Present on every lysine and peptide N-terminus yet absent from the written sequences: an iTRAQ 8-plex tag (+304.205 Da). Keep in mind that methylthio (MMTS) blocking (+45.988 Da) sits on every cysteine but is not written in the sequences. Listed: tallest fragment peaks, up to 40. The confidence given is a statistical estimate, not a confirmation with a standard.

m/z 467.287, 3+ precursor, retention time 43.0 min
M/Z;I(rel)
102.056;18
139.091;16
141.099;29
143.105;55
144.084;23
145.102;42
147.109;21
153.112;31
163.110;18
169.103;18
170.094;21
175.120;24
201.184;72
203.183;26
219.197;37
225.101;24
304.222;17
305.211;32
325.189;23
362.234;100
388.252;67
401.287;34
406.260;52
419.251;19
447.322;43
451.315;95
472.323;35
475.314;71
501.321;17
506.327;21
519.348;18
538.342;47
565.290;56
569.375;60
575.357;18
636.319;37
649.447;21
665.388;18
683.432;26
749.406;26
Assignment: GLIENPALLR - almost certain
PTMs: only the fixed ones; Chemical formula: C56[13C]7H110N17[15N]O17; Matched intensity: 29%; Bond coverage: 6 of 9; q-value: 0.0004; Protein match: NADH dehydrogenase [ubiquinone] 1 beta subcomplex subunit 4 (NDUFB4, O95168); Protein positions: 58-67; Organism: Homo sapiens; Measured neutral mass: 1398.839 Da; Order not fixed by the main ion series: I3-N5
Ions assigned: immonium E at 102.056, y1+ at 175.120, tag ion at 305.211, b1+ at 362.234, y3+ at 401.287, a2+ at 447.322, y4+ at 472.323, b2+ at 475.314, y5+ at 569.375

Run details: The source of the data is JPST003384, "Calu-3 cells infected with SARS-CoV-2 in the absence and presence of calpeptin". Sample source (organism): Homo sapiens. Conditions of this sample: strain: Calu-3; material: cells. The proteins underwent trypsin digestion. Which instrument? TripleTOF 5600.